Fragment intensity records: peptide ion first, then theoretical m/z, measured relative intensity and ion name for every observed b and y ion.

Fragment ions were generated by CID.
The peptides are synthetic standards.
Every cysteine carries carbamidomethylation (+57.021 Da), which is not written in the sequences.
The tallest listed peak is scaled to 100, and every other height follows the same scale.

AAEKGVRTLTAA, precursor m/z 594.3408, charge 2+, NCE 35
262.1397/3 = y3+
272.1241/4 = b3+
400.2191/6 = b4+
407.2325/4 = b8++
457.2405/10 = b5+
458.7823/30 = y9++
463.7745/11 = b9++
476.2715/4 = y5+
514.2984/39 = b10++
523.3036/25 = y10++
549.8170/65 = b11++
556.3090/15 = b6+
558.8222/40 = y11++
632.3726/17 = y6+
712.4100/16 = b7+
731.4410/12 = y7+
788.4625/100 = y8+
813.4577/5 = b8+
916.5574/14 = y9+
926.5418/18 = b9+
1027.5895/6 = b10+
1045.6000/3 = y10+

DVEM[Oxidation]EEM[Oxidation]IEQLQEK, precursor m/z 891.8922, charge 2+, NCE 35
276.1554/8 = y2+
344.1452/3 = b3+
404.2140/33 = y3+
491.1806/10 = b4+
517.2980/51 = y4+
582.2843/1 = y9++
620.2232/13 = b5+
645.3566/63 = y5+
646.8055/16 = y10++
720.3232/43 = y11++
749.2658/18 = b6+
774.3992/100 = y6+
784.8445/56 = y12++
834.3788/3 = y13++
896.3012/5 = b7+
1009.3853/66 = b8+
1034.5187/42 = y8+
1138.4279/49 = b9+
1163.5613/39 = y9+
1266.4865/37 = b10+
1292.6039/25 = y10+
1379.5706/73 = b11+
1439.6393/9 = y11+
1507.6290/26 = b12+
1568.6819/2 = y12+
1636.6716/14 = b13+

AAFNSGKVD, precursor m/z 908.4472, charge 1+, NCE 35
361.2082/3 = y3+
404.1928/2 = b4+
418.2296/4 = y4+
491.2249/5 = b5+
505.2617/5 = y5+
548.2463/6 = b6+
619.3046/6 = y6+
676.3413/24 = b7+
766.3730/11 = y7+
775.4097/100 = b8+
837.4101/2 = y8+

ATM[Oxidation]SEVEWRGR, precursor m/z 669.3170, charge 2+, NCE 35
232.1404/9 = y2+
320.1275/3 = b3+
388.2415/2 = y3+
401.7196/28 = y6++
466.2408/7 = y7++
509.7569/12 = y8++
536.2021/8 = b5+
553.7504/9 = b9++
574.3209/100 = y4+
582.2611/2 = b10++
583.2746/9 = y9++
633.7984/8 = y10++
635.2705/7 = b6+
703.3634/8 = y5+
764.3131/13 = b7+
802.4318/14 = y6+
1018.5065/1 = y8+
1106.4935/8 = b9+
1163.5150/7 = b10+

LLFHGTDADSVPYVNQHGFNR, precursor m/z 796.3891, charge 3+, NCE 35
227.1754/1 = b2+
256.1550/1 = b4++
289.1619/2 = y2+
315.6590/4 = y5++
374.2438/3 = b3+
392.7030/1 = b7++
428.2216/1 = b8++
436.2303/5 = y3+
436.7097/2 = y7++
485.7351/2 = b9++
486.2439/10 = y8++
493.2518/15 = y4+
511.3027/8 = b4+
529.2511/6 = b10++
567.7756/4 = y9++
568.3242/9 = b5+
578.7853/3 = b11++
616.3020/100 = y10++
627.3117/4 = b12++
630.3107/17 = y5+
665.8362/10 = y11++
669.3719/11 = b6+
708.8433/9 = b13++
709.3522/26 = y12++
758.3693/22 = y6+
766.8657/15 = y13++
784.3988/29 = b7+
802.3842/6 = y14++
815.3990/2 = b15++
855.4359/7 = b8+
859.8977/8 = y15++
872.4122/20 = y7+
879.4283/5 = b16++
910.4215/6 = y16++
938.9323/30 = y17++
947.9578/9 = b17++
970.4629/14 = b9+
971.4806/16 = y8+
976.4685/7 = b18++
1007.4617/32 = y18++
1050.0027/6 = b19++
1057.4949/20 = b10+
1080.9960/12 = y19++
1107.0242/7 = b20++
1134.5439/9 = y9+
1137.5380/1 = y20++
1156.5634/36 = b11+
1231.5967/43 = y10+
1416.6794/4 = b13+
1417.6971/3 = y12+
1515.7478/1 = b14+
1532.7241/1 = y13+
1757.8494/1 = b16+

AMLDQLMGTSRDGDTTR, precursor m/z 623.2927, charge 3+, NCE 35
203.0849/6 = b2+
316.1689/3 = b3+
377.2143/1 = y3+
410.6990/2 = y7++
431.1959/2 = b4+
454.2150/4 = y8++
504.7389/5 = y9++
533.2496/23 = y10++
549.2627/2 = y5+
559.2545/6 = b5+
598.7698/14 = y11++
602.7943/3 = b11++
655.3119/13 = y12++
664.2897/4 = y6+
672.3385/4 = b6+
719.3412/13 = y13++
746.3320/2 = b14++
776.8546/45 = y14++
803.3790/5 = b7+
833.3967/100 = y15++
898.9169/1 = y16++